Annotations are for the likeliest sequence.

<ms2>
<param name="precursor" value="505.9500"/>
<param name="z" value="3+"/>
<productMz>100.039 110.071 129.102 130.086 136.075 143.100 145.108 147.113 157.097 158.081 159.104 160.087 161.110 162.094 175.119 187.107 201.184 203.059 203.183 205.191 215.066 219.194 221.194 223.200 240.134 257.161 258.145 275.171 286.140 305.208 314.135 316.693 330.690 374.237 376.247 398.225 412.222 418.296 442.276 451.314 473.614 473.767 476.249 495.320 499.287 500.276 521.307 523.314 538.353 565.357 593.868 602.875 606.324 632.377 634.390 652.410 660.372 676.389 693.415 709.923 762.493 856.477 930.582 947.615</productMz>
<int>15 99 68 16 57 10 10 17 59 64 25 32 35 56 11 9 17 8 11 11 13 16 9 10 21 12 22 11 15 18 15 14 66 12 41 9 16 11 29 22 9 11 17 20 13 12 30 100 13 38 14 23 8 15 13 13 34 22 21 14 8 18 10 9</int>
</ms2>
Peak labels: 451.314 y1; 565.357 y2; 693.415 y3; 856.477 y4; 376.247 b1; 523.314 b2; 660.372 b3; 330.690 b3^2; 412.222 b4^2; 476.249 b5^2; 676.389 y3-NH3; 495.320 a2; 632.377 a3; 500.276 precursor-NH3^3; 110.071 immonium H; 136.075 immonium Y; 305.208 cleaved tag
Top candidate: (itraq8)-AFHYQNK(itraq8)
Posterior probability: 90%
Chemical formula: C56[13C]14H106N18[15N]2O17
Monoisotopic mass: 1514.8455 Da
Matched intensity: 41%
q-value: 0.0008
Source protein: Uncharacterized protein (PTTT1_LOCUS25820, A0A8J9S855)
Residues: 93-99
Organism: Phaeodactylum tricornutum

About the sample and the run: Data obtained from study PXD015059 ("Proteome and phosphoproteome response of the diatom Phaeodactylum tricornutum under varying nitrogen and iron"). The sample originates from Phaeodactylum tricornutum. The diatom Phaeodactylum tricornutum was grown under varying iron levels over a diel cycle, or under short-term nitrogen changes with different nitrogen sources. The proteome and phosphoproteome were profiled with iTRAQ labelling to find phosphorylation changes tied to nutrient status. Sample details: material: cells. Digestion of the proteins employed trypsin. Recorded on LTQ Orbitrap Velos.